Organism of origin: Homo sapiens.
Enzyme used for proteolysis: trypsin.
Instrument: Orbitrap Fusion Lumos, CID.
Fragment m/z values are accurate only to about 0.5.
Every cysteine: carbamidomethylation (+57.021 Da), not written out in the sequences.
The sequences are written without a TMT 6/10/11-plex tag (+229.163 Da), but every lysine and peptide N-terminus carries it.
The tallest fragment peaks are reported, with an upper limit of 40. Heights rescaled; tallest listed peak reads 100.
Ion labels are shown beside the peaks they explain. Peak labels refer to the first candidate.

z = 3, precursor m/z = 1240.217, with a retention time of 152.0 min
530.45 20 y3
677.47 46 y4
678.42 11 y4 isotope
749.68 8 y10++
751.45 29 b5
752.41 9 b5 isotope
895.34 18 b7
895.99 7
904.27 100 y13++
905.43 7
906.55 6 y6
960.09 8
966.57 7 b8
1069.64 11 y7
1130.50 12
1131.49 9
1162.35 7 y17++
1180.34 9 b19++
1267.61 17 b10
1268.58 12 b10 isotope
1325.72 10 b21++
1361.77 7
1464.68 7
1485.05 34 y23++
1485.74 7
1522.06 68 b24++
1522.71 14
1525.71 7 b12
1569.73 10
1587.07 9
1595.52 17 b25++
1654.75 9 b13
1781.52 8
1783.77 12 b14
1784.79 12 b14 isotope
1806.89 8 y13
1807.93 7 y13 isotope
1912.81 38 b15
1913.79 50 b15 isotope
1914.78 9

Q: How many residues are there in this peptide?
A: Peptide length = 28 residues.

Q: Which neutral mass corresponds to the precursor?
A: Multiplying (m/z − 1.00728) by 3 gives a neutral mass of 3717.629 Da.

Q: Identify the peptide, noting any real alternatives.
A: MAGFDGSAWDEEEEEPPDHQYYNDFPGK
Probability: 99%
Alternatives: none found

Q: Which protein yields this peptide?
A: SHC-transforming protein 1 (SHC1, P29353), residues 329 to 356.